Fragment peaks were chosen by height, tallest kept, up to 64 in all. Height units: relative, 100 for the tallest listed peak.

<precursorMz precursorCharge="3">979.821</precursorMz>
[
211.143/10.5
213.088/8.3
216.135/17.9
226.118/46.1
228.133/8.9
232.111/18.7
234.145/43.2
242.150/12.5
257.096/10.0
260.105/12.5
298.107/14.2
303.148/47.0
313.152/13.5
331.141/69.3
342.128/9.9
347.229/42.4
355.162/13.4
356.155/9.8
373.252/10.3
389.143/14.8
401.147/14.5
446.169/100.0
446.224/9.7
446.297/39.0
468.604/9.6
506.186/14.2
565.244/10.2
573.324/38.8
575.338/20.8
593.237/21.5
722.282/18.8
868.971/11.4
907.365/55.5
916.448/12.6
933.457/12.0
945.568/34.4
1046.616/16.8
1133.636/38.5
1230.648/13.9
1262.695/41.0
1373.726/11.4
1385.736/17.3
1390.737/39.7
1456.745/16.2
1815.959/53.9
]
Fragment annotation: 216.14 -> y2-H2O; 226.12 -> internal PQ; 234.15 -> y2; 242.15 -> internal IQ; 303.15 -> a2; 313.15 -> internal PQS; 331.14 -> b2; 347.23 -> y3; 446.17 -> b3; 446.30 -> y4; 506.19 -> internal DFEN; 565.24 -> a4; 575.34 -> y5; 593.24 -> b4; 722.28 -> b5; 907.37 -> b7; 945.57 -> y9; 1046.62 -> y10; 1133.64 -> y11; 1262.70 -> y12; 1373.73 -> y13-NH3; 1390.74 -> y13; 1815.96 -> y17
Hits:
#1 (cam)-IC(cam)DFENASKPQSIQESTGSIIEVLSK [90%]
Intensity explained: 73%
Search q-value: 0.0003
Protein match: Peroxisomal multifunctional enzyme type 2 (HSD17B4, P51659)
Protein positions: 276-301
Taxon: Homo sapiens
Observed mass: 2936.441 Da

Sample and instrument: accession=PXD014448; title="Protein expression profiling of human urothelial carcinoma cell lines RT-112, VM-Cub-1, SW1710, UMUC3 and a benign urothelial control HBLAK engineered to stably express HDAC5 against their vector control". The sample under study is from Homo sapiens. Experimental condition: strain: RT-112; material: cultured cells; genotype: HDAC5 overexpression (lentiviral); health: urothelial carcinoma; medium: DMEM GlutaMAX with 10% fetal calf serum. Digested with trypsin. Data were collected with HCD fragmentation on Q Exactive.